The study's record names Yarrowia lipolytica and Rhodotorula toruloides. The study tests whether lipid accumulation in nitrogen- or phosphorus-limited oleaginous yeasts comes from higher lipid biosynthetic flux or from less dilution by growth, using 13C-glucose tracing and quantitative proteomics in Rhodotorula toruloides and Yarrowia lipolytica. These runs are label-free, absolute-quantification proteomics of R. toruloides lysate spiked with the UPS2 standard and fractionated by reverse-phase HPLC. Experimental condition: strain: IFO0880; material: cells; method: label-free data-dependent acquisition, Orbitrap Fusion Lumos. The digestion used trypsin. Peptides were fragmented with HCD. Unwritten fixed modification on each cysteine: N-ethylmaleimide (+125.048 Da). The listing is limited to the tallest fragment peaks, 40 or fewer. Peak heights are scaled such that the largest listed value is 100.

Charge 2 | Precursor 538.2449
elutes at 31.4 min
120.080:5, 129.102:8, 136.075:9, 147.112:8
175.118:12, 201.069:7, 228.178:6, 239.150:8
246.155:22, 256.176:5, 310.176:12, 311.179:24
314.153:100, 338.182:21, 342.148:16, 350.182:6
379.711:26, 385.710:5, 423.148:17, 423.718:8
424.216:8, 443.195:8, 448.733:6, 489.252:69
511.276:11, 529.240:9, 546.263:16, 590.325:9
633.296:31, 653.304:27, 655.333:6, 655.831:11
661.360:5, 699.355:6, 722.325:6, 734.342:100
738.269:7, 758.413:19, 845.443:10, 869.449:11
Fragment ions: 175.12 = y1, 246.16 = y2, 546.26 = y6, 633.30 = y7, 734.34 = y8, 424.22 = y9 2+, 342.15 = b2, 443.20 = b3, 201.07 = a1, 314.15 = a2, 529.24 = prec-H2O 2+
Candidate sequences:
#1 CITSGGADAR [99%]
Modifications: only the fixed ones
Monoisotopic mass: 1074.4764 Da
Cleavages seen: 6 of 9
Precursor neutral mass: 1074.475 Da